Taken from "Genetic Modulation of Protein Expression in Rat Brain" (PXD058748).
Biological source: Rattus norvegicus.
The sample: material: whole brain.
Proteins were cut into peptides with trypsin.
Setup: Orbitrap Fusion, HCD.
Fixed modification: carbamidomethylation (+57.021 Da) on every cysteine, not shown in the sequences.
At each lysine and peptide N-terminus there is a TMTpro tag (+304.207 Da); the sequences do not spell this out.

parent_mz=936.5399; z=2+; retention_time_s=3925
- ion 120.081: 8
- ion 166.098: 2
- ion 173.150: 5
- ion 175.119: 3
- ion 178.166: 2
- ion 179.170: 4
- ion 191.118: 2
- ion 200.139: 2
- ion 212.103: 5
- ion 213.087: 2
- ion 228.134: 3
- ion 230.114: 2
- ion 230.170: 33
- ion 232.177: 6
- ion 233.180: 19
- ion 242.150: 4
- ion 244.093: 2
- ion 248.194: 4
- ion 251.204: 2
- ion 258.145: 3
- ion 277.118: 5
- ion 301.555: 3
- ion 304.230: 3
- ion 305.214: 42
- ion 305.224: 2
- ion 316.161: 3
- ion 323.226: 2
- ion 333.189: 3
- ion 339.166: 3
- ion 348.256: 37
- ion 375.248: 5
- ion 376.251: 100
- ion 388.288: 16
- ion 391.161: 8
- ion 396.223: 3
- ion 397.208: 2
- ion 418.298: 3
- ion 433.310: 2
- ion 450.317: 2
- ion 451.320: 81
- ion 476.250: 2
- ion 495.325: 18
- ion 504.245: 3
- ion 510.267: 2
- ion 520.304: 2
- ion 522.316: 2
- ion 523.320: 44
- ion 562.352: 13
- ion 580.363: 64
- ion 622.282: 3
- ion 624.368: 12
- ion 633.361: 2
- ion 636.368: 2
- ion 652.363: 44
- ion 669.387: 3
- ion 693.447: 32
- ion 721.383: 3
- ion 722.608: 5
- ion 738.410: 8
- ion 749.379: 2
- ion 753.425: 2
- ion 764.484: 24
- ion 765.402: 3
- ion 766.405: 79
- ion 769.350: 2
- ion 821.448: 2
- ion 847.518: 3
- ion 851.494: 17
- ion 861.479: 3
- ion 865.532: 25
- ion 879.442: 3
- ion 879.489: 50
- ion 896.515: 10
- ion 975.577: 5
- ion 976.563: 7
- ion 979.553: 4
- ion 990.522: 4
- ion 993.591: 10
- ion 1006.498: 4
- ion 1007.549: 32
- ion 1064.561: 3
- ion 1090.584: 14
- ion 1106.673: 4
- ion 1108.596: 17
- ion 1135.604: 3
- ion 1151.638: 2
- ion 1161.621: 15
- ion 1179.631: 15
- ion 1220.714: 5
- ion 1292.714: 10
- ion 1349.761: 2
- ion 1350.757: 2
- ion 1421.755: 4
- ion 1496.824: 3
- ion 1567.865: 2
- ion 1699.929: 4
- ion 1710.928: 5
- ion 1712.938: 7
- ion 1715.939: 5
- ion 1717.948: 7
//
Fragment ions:
451.320 → y1 +K
580.363 → y2 +E
693.447 → y3 +I
764.484 → y4 +A
865.532 → y5 +T
993.591 → y6 +Q
1106.673 → y7 +L
1220.714 → y8 +N
1349.761 → y9 +E
1496.824 → y10 +F
376.251 → b1 +A
523.320 → b2 +F
652.363 → b3 +E
766.405 → b4 +N
879.489 → b5 +L
1007.549 → b6 +Q
1108.596 → b7 +T
1179.631 → b8 +A
1292.714 → b9 +I
1421.755 → b10 +E
433.310 → y1-H2O
562.352 → y2-H2O
847.518 → y5-H2O
975.577 → y6-H2O
976.563 → y6-NH3
749.379 → b4-NH3
861.479 → b5-H2O
990.522 → b6-NH3
1090.584 → b7-H2O
1161.621 → b8-H2O
348.256 → a1
495.325 → a2
624.368 → a3
738.410 → a4
851.494 → a5
979.553 → a6
1151.638 → a8
200.139 → int NL-CO
212.103 → int QT-H2O
228.134 → int NL
230.114 → int QT
242.150 → int LQ
244.093 → int EN
277.118 → int FE
391.161 → int FEN
504.245 → int FENL
120.081 → imm F
305.214 → tag ion
1350.757 → y9 M+1
Putative peptide: AFENLQTAIEK, 99%
PTMs: only the fixed ones; Chemical formula: C72[13C]14H140N16[15N]4O25; Theoretical neutral mass: 1871.0650 Da; Share of listed intensity explained: 80%; From protein: Protein associated with LIN7 2, MAGUK p55 family member (Pals2, B5DFE0); Position in protein: 542-552; Taxon: Rattus norvegicus